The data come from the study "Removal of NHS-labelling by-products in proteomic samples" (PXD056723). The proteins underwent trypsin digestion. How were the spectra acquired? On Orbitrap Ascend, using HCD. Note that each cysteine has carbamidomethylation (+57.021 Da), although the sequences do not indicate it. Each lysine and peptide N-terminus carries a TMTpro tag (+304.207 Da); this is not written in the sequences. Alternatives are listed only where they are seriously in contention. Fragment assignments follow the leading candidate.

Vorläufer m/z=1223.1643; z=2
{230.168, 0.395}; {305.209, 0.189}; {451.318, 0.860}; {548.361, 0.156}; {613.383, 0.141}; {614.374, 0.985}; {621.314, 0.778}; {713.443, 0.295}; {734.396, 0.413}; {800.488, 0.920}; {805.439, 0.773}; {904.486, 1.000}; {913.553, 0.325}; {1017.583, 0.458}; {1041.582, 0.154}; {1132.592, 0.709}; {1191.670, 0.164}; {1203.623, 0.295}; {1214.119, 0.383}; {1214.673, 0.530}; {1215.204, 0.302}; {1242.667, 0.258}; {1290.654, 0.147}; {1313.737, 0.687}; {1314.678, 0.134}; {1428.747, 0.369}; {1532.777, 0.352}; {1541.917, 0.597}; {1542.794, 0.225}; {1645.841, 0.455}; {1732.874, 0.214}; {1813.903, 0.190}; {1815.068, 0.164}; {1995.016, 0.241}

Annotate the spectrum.
451.318 y1 | 614.374 y2 | 713.443 y3 | 800.488 y4 | 913.553 y5 | 1313.737 y9 | 1428.747 y10 | 621.314 b3 | 734.396 b4 | 805.439 b5 | 904.486 b6 | 1017.583 b7 | 1132.592 b8 | 1203.623 b9 | 1290.654 b10 | 1532.777 b12 | 1645.841 b13 | 1732.874 b14 | 1995.016 b16 | 1214.673 precursor-NH3++ | 305.209 cleaved tag

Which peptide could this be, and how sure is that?
SNDLAVLDASNQISVYK
ID confidence: very strong
Alternatives: -

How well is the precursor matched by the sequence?
Theoretical m/z = 1223.1777, thus error = -10.9 ppm.